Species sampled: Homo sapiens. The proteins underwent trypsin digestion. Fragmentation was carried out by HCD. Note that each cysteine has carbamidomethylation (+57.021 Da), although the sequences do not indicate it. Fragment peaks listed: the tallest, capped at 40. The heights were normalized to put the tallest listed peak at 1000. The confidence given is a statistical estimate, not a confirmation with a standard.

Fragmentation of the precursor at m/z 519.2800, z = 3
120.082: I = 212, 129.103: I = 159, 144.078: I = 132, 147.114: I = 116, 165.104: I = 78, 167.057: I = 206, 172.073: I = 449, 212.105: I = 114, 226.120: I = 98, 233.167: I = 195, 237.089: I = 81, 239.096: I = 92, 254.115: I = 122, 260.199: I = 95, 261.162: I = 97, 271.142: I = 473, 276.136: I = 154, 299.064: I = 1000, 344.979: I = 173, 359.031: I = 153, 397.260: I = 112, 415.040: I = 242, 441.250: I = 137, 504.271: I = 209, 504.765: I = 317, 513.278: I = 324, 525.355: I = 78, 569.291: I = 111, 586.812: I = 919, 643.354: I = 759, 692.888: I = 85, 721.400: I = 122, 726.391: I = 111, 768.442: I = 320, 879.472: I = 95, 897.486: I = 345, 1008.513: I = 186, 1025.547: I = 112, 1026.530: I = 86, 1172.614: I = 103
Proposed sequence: NGVIFQEGGEKHLK, good
Molecular formula: C69H110N20O21
Calculated mass: 1554.8154 Da
Backbone bonds with an ion: 11 of 13
Taxon: Homo sapiens
Precursor neutral mass: 1554.818 Da
Stretches of unproven order: G8-E10
Matched peaks:
| m/z | ion |
|---|---|
| 147.114 | y(1) |
| 260.199 | y(2) |
| 397.260 | y(3) |
| 525.355 | y(4) |
| 768.442 | y(7) |
| 897.486 | y(8) |
| 1025.547 | y(9) |
| 513.278 | y(9)^2+ |
| 1172.614 | y(10) |
| 586.812 | y(10)^2+ |
| 643.354 | y(11)^2+ |
| 692.888 | y(12)^2+ |
| 721.400 | y(13)^2+ |
| 172.073 | b(2) |
| 271.142 | b(3) |
| 129.103 | y(1)-H2O |
| 879.472 | y(8)-H2O |
| 1008.513 | y(9)-NH3 |
| 504.271 | y(9)-H2O^2+ |
| 504.765 | y(9)-NH3^2+ |
| 254.115 | b(3)-NH3 |
| 144.078 | a(2) |
| 233.167 | internal-IF-CO |
| 261.162 | internal-IF |
| 276.136 | internal-FQ |
| 120.082 | immonium F |